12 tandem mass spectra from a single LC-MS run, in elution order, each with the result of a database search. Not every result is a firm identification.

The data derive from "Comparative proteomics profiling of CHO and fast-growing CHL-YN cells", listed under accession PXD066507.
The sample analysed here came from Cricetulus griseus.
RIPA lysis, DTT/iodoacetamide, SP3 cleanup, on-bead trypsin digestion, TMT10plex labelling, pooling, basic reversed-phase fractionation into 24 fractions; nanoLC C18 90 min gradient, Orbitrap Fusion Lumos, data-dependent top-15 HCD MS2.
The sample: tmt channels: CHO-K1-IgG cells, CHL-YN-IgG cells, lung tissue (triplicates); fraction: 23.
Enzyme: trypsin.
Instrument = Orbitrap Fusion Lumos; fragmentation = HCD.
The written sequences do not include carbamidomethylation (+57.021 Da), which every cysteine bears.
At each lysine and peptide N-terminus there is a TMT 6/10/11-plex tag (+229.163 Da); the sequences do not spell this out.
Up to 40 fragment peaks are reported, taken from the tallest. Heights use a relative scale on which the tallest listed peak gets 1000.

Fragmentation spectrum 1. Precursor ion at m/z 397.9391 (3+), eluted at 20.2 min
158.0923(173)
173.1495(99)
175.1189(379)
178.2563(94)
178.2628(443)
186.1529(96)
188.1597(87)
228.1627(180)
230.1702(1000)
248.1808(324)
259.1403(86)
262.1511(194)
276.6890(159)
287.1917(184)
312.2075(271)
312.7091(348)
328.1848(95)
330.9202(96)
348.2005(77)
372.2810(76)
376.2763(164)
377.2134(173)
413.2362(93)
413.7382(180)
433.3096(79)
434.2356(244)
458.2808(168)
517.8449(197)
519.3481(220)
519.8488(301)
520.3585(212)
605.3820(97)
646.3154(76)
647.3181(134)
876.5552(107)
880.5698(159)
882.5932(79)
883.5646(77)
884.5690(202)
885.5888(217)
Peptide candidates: not identified

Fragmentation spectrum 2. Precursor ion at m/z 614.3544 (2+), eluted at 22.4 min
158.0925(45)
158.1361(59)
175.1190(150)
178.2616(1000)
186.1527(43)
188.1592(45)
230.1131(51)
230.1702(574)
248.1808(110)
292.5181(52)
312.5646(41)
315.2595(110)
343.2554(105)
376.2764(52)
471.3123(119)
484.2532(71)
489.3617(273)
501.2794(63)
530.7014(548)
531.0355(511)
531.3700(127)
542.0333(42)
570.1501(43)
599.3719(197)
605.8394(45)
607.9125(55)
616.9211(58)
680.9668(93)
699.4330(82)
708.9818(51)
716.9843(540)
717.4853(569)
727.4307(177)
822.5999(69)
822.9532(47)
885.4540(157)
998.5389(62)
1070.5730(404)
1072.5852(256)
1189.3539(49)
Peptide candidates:
1. IQQQPTQR - likely
Fragment assignments:
mz,ion
158.09,y1-NH3
175.12,y1
230.17,whole tag
315.26,a1
343.26,b1
471.31,b2
484.25,y4-NH3
501.28,y4
599.37,b3
605.84,prec-NH3²⁺
699.43,a4
727.43,b4
885.45,y7

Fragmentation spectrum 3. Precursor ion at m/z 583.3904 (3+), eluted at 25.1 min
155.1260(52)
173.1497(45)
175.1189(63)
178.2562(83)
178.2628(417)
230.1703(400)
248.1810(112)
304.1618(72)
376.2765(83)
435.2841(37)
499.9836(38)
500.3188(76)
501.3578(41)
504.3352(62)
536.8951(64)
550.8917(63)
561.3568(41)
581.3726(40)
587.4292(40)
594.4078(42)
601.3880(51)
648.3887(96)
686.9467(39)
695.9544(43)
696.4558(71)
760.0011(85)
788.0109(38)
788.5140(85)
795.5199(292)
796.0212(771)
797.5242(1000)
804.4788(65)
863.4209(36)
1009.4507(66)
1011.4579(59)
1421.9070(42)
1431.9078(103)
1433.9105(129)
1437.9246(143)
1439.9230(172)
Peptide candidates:
1. KKGVSGQK - probable
Fragment assignments:
mz,ion
230.17,whole tag
376.28,y1
501.36,b3²⁺
504.34,y2
550.89,b4²⁺
561.36,y3
581.37,y7²⁺
587.43,b1
594.41,b5²⁺
648.39,y4
686.95,b7²⁺
804.48,y6

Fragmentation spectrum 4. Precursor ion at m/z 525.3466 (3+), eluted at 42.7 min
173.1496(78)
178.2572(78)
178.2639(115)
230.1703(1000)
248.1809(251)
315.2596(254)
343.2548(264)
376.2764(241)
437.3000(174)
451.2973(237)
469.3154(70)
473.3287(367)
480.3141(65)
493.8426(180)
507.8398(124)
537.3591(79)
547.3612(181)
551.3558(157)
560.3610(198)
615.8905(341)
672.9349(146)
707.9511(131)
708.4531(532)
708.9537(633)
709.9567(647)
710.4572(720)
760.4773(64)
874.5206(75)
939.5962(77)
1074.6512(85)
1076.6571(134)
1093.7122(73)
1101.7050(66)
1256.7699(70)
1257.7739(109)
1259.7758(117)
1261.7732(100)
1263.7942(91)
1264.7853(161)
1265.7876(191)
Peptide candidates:
1. IKNSLSPK - confident
Fragment assignments:
mz,ion
230.17,whole tag
315.26,a1
343.25,b1
376.28,y1
451.30,b4²⁺
473.33,y2
507.84,b5²⁺
551.36,b6²⁺
560.36,y3
760.48,y5
874.52,y6
1101.71,b6

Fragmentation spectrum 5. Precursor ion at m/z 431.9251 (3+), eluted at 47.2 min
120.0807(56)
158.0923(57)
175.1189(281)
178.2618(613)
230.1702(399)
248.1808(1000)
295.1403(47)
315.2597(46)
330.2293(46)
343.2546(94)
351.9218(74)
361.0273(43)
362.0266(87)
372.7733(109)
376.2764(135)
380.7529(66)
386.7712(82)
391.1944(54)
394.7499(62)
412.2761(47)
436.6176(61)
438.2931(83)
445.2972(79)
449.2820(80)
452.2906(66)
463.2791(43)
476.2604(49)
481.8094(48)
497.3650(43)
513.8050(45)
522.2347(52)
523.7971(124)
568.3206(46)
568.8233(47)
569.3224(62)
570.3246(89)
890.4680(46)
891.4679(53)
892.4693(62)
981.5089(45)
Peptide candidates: no confident match

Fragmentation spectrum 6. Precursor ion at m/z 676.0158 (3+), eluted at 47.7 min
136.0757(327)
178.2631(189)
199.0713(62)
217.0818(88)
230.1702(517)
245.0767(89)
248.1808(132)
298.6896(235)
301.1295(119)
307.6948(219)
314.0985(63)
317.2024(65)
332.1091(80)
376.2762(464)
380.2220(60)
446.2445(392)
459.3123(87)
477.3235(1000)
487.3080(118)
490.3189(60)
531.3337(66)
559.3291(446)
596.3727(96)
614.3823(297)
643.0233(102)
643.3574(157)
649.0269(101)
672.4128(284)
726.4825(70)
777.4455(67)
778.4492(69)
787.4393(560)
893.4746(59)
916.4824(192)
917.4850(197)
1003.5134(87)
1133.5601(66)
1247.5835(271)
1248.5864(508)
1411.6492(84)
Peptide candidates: unidentified
Some peaks fit a peptide that may have been co-isolated: SEILDESEDYHTK (3+, m/z 675.35): y1 376.28, b2 446.24, y2 477.32, b3 559.33, y3 614.38, b4 672.41, y4 777.45, b5 787.44, b6 916.48, b7 1003.51, b9 1247.58

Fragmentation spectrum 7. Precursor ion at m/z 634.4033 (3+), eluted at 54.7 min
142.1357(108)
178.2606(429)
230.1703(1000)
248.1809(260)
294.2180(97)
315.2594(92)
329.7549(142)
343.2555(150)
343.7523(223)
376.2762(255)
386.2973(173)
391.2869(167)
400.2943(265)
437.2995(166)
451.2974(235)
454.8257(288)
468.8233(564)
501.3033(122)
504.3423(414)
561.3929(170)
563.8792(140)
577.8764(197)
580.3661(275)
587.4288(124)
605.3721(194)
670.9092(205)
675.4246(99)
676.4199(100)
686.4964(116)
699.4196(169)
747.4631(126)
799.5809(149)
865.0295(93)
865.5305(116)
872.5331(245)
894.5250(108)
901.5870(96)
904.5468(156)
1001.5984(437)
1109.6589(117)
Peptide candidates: no confident match

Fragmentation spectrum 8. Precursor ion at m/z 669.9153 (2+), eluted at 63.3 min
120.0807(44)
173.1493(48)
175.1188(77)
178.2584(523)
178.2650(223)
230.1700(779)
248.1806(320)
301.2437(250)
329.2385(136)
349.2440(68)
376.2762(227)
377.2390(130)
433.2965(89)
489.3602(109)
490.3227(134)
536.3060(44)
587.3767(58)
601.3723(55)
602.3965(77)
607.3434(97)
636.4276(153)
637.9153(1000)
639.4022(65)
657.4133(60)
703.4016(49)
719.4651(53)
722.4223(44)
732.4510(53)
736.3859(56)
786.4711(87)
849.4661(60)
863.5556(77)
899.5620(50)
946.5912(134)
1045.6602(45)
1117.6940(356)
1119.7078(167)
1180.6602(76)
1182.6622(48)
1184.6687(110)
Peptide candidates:
1. VM(+15.99)NIFLK - likely
Fragment assignments:
mz,ion
120.08,imm(F)
230.17,whole tag
301.24,a1
329.24,b1
376.28,y1
489.36,y2
636.43,y3
637.92,prec-CH4SO²⁺
639.40,b4-CH4SO
703.40,b4
786.47,b5-CH4SO
863.56,y5
899.56,b6-CH4SO
946.59,y6-CH4SO

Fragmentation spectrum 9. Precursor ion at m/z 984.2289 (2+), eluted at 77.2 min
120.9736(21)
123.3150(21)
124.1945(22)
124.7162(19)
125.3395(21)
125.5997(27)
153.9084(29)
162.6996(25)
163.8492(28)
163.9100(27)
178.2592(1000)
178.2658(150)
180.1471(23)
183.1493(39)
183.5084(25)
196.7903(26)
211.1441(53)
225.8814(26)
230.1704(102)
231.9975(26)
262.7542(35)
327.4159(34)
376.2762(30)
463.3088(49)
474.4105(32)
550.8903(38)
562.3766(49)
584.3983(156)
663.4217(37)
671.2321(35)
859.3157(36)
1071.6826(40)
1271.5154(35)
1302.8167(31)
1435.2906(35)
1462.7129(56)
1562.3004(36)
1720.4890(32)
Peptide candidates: not identified

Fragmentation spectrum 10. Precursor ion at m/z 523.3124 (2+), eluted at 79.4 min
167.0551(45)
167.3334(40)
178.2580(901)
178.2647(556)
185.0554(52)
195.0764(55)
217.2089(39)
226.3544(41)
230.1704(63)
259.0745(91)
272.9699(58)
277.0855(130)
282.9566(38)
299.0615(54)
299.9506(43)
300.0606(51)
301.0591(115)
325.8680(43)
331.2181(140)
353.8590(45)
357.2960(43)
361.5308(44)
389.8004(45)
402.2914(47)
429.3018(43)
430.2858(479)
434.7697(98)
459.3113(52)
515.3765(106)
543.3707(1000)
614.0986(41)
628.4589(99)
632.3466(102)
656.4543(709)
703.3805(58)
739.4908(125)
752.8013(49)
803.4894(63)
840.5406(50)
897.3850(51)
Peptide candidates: none found

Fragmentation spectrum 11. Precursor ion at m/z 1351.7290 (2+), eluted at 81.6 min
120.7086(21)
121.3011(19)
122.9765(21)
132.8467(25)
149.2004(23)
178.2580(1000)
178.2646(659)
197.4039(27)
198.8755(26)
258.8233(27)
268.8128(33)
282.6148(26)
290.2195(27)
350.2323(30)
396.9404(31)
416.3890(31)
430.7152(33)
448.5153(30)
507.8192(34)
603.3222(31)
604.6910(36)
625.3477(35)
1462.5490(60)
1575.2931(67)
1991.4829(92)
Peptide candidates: no reliable match

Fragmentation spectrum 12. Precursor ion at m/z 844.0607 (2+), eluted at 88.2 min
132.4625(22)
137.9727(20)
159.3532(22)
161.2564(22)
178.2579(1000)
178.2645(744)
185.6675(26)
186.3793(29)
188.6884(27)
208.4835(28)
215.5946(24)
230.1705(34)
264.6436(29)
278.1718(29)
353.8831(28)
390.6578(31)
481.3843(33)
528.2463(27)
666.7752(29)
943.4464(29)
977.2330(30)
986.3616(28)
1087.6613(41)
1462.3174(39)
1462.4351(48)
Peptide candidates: not identified